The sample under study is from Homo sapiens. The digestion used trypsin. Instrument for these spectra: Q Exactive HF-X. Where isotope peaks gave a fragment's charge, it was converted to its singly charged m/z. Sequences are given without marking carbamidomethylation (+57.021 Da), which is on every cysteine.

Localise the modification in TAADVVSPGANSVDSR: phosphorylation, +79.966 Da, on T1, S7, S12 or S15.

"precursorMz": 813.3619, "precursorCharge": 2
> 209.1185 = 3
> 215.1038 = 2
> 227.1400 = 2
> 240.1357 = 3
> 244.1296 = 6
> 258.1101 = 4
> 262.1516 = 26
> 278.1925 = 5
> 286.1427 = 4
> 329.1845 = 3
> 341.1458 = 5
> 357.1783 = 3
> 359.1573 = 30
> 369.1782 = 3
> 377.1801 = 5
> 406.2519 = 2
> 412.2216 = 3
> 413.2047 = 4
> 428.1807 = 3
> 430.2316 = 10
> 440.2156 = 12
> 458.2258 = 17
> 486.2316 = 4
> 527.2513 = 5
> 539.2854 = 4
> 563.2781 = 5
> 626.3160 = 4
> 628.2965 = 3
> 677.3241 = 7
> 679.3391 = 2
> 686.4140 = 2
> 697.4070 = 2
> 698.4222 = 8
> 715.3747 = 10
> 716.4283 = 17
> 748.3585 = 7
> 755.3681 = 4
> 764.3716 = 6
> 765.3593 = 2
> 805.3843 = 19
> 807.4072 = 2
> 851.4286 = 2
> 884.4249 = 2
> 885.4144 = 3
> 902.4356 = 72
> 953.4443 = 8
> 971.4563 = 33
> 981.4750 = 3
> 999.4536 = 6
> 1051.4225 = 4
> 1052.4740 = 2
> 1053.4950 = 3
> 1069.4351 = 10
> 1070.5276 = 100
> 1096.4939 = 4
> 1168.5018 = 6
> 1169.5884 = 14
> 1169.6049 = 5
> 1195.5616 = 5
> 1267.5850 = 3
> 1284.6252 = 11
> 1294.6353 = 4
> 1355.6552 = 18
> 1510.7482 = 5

The fragment evidence, y7 at 748.3585, y8 at 805.3843 and y9 at 902.4356, agrees with S7 but not with S12. b4 at 359.1573, b5 at 458.2258 and y10 at 1069.4351 can be matched with the modification on S7, but not with it on T1. The evidence from y2 at 262.1516, y8 at 805.3843 and y9 at 902.4356 fits S7 and not S15. The answer is S7, corresponding to TAADVVS(+79.97)PGANSVDSR.

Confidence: confident
Annotation: {"y2": 262.1516, "y3": 377.1801, "y5": 563.2781, "y6": 677.3241, "y7": 748.3585, "y8": 805.3843, "y9": 902.4356, "y10": 1069.4351, "y11": 1168.5018, "b3": 244.1296, "b4": 359.1573, "b5": 458.2258, "y9-H2O": 884.4249, "y9-NH3": 885.4144, "y10-H3PO4": 971.4563, "y10-H2O": 1051.4225, "y10-H3PO4^2": 486.2316, "y11-H3PO4": 1070.5276, "y12-H3PO4": 1169.5884, "y13-H3PO4": 1284.6252, "y14-H3PO4": 1355.6552, "b4-H2O": 341.1458, "b5-H2O": 440.2156, "b6-H2O": 539.2854, "b7-H3PO4": 626.3160, "b10-H3PO4": 851.4286, "a5": 430.2316, "precursor-H3PO4^2": 764.3716, "int. DV": 215.1038, "int. AAD": 258.1101, "int. ADV": 286.1427, "int. AADV": 357.1783}